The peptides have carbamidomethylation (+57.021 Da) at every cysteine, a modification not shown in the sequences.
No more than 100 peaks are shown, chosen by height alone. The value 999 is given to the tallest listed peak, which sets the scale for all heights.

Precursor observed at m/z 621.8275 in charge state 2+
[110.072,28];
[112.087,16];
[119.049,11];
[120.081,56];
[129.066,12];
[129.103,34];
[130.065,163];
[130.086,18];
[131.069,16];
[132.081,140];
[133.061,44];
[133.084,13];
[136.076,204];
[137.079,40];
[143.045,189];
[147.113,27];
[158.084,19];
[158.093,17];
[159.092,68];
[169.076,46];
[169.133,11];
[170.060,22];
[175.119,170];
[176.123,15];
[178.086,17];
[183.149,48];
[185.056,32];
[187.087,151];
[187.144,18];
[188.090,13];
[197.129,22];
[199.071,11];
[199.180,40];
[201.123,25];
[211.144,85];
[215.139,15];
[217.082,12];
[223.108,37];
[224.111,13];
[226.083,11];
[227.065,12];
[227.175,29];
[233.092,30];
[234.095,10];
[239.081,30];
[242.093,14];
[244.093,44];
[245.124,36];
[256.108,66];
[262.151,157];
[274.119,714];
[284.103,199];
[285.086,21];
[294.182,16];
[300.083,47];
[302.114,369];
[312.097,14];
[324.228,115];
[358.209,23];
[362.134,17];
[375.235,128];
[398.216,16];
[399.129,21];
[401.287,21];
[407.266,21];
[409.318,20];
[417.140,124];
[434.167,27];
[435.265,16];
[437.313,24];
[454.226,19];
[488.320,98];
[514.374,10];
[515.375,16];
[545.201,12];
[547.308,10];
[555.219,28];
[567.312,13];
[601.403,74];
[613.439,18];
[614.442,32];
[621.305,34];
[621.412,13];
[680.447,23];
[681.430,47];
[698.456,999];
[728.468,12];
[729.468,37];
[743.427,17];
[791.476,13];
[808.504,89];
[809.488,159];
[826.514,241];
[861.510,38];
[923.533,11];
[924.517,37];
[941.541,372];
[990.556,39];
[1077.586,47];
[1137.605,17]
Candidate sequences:
- DWDQPLLISR, firm
PTMs: none
Calculated mass: 1241.6404 Da
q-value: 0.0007
Measured neutral mass: 1241.640 Da
Residues the ladder does not order: D1-W2
Peaks accounted for: imm. R-NH3 112.087, y1-NH3 158.093, imm. W 159.092, y1 175.119, y1 isotope 176.123, int PL-CO 183.149, int LL-CO 199.180, int IS 201.123, int PL 211.144, int LL 227.175, int DQ 244.093, y2-NH3 245.124, y2 262.151, a2 274.119, b2-H2O 284.103, b2 302.114, int PLL 324.228, y3-NH3 358.209, y3 375.235, b3-H2O 399.129, b3 417.140, int PLLI 437.313, int DQPL 454.226, y4 488.320, b4 545.201, y5 601.403, y6-H2O 680.447, y6-NH3 681.430, y6 698.456, y7-H2O 808.504, y7-NH3 809.488, y7 826.514, y8-H2O 923.533, y8-NH3 924.517, y8 941.541

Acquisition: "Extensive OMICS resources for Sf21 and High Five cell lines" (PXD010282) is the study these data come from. The study covers Spodoptera frugiperda and Trichoplusia ni. Experimental condition: strain: Sf21; material: cells; extract: tryptic peptides, high pH reversed-phase prefractionated; method: MaxQuant Andromeda peak list, HCD FTMS. Enzymatic digestion was performed using trypsin. Multiply charged fragments may be listed at their singly charged m/z, since the data were charge-deconvoluted.